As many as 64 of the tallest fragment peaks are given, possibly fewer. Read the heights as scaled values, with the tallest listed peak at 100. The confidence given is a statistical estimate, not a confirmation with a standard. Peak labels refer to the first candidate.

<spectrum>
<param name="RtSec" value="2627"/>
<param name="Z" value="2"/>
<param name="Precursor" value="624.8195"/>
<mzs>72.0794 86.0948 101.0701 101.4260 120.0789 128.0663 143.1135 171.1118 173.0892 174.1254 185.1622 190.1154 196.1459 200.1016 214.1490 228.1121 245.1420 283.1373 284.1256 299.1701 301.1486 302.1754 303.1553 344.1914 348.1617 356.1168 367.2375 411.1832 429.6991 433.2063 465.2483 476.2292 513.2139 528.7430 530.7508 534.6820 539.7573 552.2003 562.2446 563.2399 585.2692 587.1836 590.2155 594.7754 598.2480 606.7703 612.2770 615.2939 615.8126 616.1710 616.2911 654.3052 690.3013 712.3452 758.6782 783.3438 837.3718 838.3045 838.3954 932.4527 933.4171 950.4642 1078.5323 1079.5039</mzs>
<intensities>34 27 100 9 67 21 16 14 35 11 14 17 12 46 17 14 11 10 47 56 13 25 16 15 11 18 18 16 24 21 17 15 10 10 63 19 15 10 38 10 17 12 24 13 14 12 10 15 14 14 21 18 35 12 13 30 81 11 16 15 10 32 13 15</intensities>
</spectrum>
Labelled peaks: Imm-V at 72.0794, Imm-L/I at 86.0948, Imm-Q at 101.0701, Imm-F at 120.0789, b2 at 171.1118, b3 at 299.1701, y3 at 433.2063, y8-18^2 at 530.7508, y8^2 at 539.7573, y4 at 562.2446, prec-18^2 at 615.8126, prec-17^2 at 616.2911, y5 at 690.3013, y6 at 837.3718, y7-18 at 932.4527, y7-17 at 933.4171, y7 at 950.4642
Call: VAQLFQEEER, probability 0.99
Modified residues: none | Formula: C54H85N15O19 | Precursor error: +7.9 ppm | Share of listed intensity explained: 45% | Backbone bonds with an ion: 6 of 9 | Protein: Fe3+-hydroxamate ABC transporter substrate-binding protein (HFX_1529, I3R4S6) | Position in protein: 214-223 | Species: Haloferax mediterranei | Measured neutral mass: 1247.624 Da | Stretches of unproven order: V1-A2, E8-R10

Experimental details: The sample was prepared from Haloferax mediterranei ATCC 33500. Conditions of this sample: strain: R-4 (ATCC 33500); material: membrane fraction (detergent micelles); genotype: wild type; treatment: anaerobic with 50 mM nitrate (denitrifying); time: 6 days anaerobic incubation; medium: 20% salt water with 0.5% yeast extract; extract: Triton X-100 solubilised membrane proteins; method: reversed-phase peptide LC, positive ESI QTOF, Auto MS/MS. The digestion used trypsin. Fragmentation: CID.